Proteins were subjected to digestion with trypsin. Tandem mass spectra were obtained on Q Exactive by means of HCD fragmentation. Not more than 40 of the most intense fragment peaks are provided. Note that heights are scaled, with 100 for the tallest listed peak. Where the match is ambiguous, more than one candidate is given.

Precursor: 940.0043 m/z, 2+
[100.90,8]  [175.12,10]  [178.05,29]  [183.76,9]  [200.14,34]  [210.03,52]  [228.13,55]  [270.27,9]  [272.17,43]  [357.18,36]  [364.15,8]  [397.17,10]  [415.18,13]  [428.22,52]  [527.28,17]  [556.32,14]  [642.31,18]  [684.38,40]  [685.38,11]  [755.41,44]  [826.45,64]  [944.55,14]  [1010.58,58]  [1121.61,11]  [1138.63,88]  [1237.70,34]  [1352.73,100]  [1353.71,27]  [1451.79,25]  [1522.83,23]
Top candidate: NLEAVDVQALAAGANAVPR
Conf.: almost certain, 99%
Also possible: none
Mods: none
Theoretical neutral mass: 1877.9959 Da
Precursor mass error: -1.0 ppm
Share of listed intensity explained: 81%
Bond coverage: 13 of 18
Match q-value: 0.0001
Stretches of unproven order: N1-L2, A9-L10, G13-A14, N15-V17
Assignments: 175.12: y1, 272.17: y2, 556.32: y5, 684.38: y7, 755.41: y8, 826.45: y9, 1010.58: y11, 1138.63: y12, 1237.70: y13, 1352.73: y14, 1451.79: y15, 1522.83: y16, 228.13: b2, 357.18: b3, 428.22: b4, 527.28: b5, 642.31: b6, 1121.61: y12-17, 200.14: a2, 415.18: internal EAVD